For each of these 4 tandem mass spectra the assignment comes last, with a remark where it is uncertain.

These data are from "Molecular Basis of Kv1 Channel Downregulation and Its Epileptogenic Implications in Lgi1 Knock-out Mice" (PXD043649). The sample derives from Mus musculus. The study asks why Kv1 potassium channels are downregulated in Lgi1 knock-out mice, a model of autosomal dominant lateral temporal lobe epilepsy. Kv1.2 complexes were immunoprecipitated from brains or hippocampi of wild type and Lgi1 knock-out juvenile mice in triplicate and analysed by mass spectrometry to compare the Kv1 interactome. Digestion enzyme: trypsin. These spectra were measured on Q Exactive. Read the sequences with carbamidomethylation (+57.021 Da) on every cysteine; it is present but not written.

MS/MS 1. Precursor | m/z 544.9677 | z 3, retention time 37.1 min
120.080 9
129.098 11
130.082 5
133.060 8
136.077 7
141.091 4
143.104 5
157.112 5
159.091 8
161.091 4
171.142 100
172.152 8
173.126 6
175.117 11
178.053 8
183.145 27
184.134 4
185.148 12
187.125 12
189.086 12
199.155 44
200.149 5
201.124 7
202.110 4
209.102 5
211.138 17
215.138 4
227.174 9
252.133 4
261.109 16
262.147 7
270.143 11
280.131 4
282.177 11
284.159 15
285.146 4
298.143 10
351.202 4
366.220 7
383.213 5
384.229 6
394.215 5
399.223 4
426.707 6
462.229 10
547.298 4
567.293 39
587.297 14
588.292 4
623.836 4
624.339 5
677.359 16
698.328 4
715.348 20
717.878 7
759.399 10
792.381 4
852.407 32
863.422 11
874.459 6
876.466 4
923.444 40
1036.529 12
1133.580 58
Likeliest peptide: FVSILM[Oxidation]ESIPLPDR
Estimated probability: 0.40
Interpreted peaks:
y1	175.117
y7^2	399.223
b8	923.444
b9	1036.529
b10	1133.580
F immonium	120.080

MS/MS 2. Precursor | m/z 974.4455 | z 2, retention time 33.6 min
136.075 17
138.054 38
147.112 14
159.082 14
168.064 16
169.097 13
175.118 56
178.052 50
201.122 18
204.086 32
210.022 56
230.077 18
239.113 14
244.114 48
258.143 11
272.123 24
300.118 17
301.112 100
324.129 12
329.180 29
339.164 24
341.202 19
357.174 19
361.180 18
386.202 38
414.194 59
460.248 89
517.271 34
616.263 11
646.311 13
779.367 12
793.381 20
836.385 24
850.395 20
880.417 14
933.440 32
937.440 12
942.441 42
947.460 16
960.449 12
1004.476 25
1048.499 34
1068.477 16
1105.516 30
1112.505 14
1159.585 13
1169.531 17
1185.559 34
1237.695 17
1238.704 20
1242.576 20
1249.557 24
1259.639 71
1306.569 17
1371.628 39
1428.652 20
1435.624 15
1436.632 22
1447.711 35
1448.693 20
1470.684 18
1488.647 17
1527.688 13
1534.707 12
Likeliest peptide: not identified

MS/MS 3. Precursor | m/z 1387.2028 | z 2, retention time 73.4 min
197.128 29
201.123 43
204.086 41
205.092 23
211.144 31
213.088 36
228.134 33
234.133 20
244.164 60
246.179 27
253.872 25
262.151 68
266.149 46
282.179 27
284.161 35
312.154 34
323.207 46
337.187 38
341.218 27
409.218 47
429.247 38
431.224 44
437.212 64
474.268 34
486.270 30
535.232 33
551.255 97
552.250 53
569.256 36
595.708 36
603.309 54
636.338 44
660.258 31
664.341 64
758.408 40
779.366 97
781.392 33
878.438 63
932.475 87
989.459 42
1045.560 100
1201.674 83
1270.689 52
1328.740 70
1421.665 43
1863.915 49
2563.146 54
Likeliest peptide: unidentified

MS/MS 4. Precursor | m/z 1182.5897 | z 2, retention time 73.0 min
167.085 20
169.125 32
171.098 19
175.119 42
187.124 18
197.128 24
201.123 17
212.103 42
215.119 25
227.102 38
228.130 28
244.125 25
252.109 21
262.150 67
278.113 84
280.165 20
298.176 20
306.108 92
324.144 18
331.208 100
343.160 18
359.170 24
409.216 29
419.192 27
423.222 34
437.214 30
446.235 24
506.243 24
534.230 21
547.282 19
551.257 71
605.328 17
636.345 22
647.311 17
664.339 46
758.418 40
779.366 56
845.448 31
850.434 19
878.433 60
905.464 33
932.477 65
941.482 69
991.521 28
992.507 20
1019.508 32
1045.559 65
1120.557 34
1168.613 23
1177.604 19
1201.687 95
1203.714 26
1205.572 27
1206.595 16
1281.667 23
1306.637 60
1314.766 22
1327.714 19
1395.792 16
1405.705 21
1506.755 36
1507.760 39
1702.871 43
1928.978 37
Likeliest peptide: no peptide assigned